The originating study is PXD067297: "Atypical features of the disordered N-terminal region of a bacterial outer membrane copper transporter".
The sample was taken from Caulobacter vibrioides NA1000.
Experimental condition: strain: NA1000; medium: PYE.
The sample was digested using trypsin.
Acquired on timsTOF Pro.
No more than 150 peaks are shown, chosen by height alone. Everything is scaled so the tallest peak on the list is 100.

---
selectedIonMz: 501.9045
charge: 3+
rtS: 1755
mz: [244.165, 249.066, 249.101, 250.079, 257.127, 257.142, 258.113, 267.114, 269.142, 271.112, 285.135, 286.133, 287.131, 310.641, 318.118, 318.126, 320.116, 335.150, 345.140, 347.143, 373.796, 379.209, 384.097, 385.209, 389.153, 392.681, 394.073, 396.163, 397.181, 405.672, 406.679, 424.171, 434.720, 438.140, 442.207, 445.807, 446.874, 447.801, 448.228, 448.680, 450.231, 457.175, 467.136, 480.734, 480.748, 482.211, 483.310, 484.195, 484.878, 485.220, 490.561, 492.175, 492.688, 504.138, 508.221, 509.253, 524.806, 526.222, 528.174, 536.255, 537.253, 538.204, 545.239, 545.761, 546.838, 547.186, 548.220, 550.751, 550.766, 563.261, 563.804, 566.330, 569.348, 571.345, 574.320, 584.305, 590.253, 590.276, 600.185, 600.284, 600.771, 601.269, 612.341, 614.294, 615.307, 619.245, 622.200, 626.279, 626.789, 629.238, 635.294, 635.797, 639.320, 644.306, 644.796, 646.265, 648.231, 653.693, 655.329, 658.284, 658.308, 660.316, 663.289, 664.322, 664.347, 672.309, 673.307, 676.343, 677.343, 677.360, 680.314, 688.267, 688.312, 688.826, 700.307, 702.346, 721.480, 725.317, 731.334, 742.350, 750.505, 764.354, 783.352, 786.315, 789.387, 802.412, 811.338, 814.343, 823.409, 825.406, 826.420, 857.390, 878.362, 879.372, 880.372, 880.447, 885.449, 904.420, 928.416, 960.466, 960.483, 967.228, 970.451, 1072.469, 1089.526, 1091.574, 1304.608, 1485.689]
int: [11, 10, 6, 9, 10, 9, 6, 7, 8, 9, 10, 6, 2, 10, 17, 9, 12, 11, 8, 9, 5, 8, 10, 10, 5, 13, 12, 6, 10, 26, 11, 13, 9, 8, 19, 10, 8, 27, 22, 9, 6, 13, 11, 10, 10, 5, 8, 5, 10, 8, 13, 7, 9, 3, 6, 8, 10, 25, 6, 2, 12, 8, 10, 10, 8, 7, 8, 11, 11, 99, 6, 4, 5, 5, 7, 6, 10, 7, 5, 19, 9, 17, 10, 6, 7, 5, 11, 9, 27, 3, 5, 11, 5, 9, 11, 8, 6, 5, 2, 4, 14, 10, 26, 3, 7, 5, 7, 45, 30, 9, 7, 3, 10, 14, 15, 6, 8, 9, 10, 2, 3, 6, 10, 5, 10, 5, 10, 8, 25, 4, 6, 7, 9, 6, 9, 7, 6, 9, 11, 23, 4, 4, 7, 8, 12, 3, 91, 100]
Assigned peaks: y2 (335.150), y3 (448.228), y4 (563.261), y5 (676.343), y6 (823.409), y7 (960.466), y7(2+) (480.734), y8 (1089.526), y10 (1304.608), y11(2+) (688.312), b3 (287.131), y2-17 (318.126), y4-18 (545.239), y8-17 (1072.469), y8-18(2+) (536.255), y9-18(2+) (600.284), y9-17(2+) (600.771), y10-17(2+) (644.306), b4-18 (397.181), b5-18 (526.222), b6-18 (663.289), b7-17 (811.338), b7-18(2+) (405.672), int. SQE (345.140), y5 iso1 (677.343)
Call: QASQEHFLDLC(cam)R (confidence 99%)
Formula: C63H98N20O21S; Mass error: -1.3 ppm; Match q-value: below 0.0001; Protein's organism: Caulobacter vibrioides; Order not shown by the fragments: C11-R12